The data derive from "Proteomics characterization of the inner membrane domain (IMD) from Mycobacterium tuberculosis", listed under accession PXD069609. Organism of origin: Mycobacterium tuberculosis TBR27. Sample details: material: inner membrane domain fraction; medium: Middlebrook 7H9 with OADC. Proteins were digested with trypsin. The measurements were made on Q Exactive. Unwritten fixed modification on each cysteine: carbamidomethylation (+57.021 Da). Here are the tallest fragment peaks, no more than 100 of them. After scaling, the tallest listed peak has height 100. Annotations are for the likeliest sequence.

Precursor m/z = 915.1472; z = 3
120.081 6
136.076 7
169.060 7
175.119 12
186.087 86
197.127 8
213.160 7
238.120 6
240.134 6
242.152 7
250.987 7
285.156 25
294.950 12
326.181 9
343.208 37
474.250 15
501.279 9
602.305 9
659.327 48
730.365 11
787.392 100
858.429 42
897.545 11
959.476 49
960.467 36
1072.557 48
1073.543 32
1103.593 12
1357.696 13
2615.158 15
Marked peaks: 175.12 = y1, 343.21 = y3, 474.25 = y4, 602.31 = y5, 659.33 = y6, 730.37 = y7, 787.39 = y8, 858.43 = y9, 959.48 = y10, 1072.56 = y11, 186.09 = b2, 285.16 = b3, 326.18 = y3-NH3, 169.06 = b2-NH3, 197.13 = internal VP, 213.16 = internal LV, 136.08 = imm Y, 960.47 = y10 13C, 1073.54 = y11 13C
Candidate sequences:
* ANVPASLVEYVIMGQVLTAGAGQMPAR (confidence 0.90)
Mods: none; Formula: C120H199N33O36S2; Theoretical neutral mass: 2742.4197 Da; Precursor mass error: +0.0 ppm; Bonds covered: 12 of 26; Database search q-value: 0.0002; Protein: Probable acetyl-CoA acetyltransferase (fadA4, P9WG69); Residues the ladder does not order: A1-N2, P4-V16, P25-A26